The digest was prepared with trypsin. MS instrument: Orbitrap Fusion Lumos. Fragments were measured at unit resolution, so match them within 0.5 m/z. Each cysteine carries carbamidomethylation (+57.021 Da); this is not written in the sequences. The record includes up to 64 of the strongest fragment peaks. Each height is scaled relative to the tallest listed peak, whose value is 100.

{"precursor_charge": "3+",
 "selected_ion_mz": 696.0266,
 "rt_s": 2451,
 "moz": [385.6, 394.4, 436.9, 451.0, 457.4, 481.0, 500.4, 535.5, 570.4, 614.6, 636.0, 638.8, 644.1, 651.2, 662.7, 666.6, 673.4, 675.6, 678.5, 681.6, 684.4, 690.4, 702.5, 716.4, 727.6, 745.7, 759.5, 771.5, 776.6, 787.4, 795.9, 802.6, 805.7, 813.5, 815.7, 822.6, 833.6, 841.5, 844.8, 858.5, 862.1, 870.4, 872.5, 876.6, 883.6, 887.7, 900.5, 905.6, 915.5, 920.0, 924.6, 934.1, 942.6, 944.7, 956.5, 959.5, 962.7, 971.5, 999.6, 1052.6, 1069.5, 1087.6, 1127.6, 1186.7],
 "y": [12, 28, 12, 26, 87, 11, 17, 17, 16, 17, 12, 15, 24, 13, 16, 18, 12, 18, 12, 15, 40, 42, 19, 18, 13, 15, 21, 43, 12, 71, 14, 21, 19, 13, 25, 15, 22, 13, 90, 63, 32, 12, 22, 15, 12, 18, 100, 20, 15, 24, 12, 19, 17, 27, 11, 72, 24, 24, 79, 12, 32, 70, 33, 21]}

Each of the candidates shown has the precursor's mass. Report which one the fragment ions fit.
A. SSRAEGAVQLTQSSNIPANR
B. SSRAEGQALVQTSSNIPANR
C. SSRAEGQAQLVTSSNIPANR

B.

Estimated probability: 99%
Labelled peaks: y4 at 457.4, y5 at 570.4, y6 at 684.4, y7 at 771.5, y8 at 858.5, y9 at 959.5, y10 at 1087.6, y11 at 1186.7, b7 at 716.4, b8 at 787.4, b8(2+) at 394.4, b9 at 900.5, b9(2+) at 451.0, b10 at 999.6, b10(2+) at 500.4, b11 at 1127.6, b16(2+) at 815.7, y8-NH3 at 841.5, a9 at 872.5, b19(2+) or y18(2+) at 956.5, p-H2O(3+) at 690.4